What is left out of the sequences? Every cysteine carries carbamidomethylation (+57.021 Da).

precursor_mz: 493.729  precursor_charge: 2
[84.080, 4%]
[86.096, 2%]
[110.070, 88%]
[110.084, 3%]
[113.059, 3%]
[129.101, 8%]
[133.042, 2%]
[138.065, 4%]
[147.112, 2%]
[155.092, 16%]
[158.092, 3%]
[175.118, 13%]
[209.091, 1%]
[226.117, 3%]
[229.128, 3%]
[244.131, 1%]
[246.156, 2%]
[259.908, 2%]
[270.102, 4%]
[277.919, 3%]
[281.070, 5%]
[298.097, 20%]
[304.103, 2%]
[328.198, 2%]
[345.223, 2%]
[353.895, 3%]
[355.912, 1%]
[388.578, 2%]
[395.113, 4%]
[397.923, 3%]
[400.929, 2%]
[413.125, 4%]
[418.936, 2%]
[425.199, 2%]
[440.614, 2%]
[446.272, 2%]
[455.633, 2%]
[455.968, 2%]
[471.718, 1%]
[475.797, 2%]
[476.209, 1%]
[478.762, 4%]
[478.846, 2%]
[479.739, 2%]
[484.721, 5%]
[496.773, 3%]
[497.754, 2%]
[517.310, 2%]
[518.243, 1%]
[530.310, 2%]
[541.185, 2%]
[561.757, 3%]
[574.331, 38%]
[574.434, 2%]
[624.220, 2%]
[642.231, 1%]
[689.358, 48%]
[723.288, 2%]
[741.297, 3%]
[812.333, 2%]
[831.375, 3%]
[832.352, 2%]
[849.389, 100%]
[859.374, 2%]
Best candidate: HCDGATVAR
Estimated confidence: 0.99
Alternative assignments: nothing close
PTMs: only the fixed ones
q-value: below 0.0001
Protein match: Dihydrolipoamide acetyltransferase component of pyruvate dehydrogenase complex (TGME49_319920, A0A125YJJ9)
Protein positions: 641-649
Taxon: Toxoplasma gondii
Peak annotations: y1 at 175.118; y2 at 246.156; y3 at 345.223; y4 at 446.272; y5 at 517.310; y6 at 574.331; y7 at 689.358; y8 at 849.389; y8^2 at 425.199; b2 at 298.097; b3 at 413.125; b5 at 541.185; b6 at 642.231; b7 at 741.297; b8 at 812.333; y1-17 at 158.092; y2-17 at 229.128; y3-17 at 328.198; y8-18 at 831.375; b3-18 at 395.113; b6-18 at 624.220; b7-18 at 723.288; a2 at 270.102; prec-18^2 at 484.721; imm. H at 110.070; imm. C(cam) at 133.042

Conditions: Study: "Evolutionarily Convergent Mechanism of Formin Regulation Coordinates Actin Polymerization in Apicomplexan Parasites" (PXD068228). The analysed material came from Toxoplasma gondii ME49. Sample details: strain: ME49; extract: in-gel tryptic digest. Proteolysis was carried out with trypsin. Instrument | Orbitrap Eclipse.